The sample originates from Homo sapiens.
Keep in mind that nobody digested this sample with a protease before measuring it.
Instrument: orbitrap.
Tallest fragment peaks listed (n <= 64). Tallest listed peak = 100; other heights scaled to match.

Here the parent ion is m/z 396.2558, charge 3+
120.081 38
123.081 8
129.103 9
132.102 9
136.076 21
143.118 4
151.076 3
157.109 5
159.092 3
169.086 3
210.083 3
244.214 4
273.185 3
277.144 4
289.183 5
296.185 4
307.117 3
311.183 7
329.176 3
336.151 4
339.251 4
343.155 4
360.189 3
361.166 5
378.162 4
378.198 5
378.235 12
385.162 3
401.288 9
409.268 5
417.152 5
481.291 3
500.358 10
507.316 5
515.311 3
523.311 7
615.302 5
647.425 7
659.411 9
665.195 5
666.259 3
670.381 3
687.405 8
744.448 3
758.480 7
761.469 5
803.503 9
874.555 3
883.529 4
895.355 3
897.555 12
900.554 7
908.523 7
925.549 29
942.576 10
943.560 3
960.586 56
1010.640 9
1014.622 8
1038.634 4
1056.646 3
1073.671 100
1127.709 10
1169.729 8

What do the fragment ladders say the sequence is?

The precursor is at m/z 396.2558, its charge is 3+, and its neutral mass is 1185.746 Da.

y ladder (C-terminus first), start = water + proton (19.018):
y1 132.102: +113.084 = L/I
y3 401.288: +269.186 = a gap consistent with L/I + R
y4 500.358: +99.070 = V
y5 647.425: +147.067 = F
y6 761.469: +114.044 = N
y7 874.555: +113.086 = L/I
Taking the last y ion from MH+ leaves 312.20 = maybe R + R

With a proton (1.007) as the starting point, the b ladder from the N-terminus reads:
b? 687.405: +686.398 = an unread stretch
b? 942.576: +255.171 = a gap consistent with R + V
Final b -> MH+ less water: 226.17 = maybe L/I + L/I

b 942.576 plus y 401.288 differs from the neutral mass plus two protons by 156.10 = R
b 942.576 plus y 132.102 differs from the neutral mass plus two protons by 113.08 = L/I

Sequence with mass gaps: {312.20}LNFVRLL. Mass does not tell L from I, so L stands for either.

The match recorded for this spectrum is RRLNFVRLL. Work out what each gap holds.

- RR: calculated 312.202, observed 312.20
Calculated mass 1185.746 Da; observed 1185.746 Da.

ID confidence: very high
Annotation:
- y1, 132.10
- y3, 401.29
- y4, 500.36
- y5, 647.43
- y6, 761.47
- y7, 874.56
- b2++, 157.11
- b5, 687.41
- b7, 942.58
- y6-NH3, 744.45
- y8-NH3++, 507.32
- b2-NH3, 296.19
- b3-NH3, 409.27
- b4-NH3, 523.31
- b5-NH3, 670.38
- b7-NH3, 925.55
- b8-NH3, 1038.63
- a5, 659.41
- imm. F, 120.08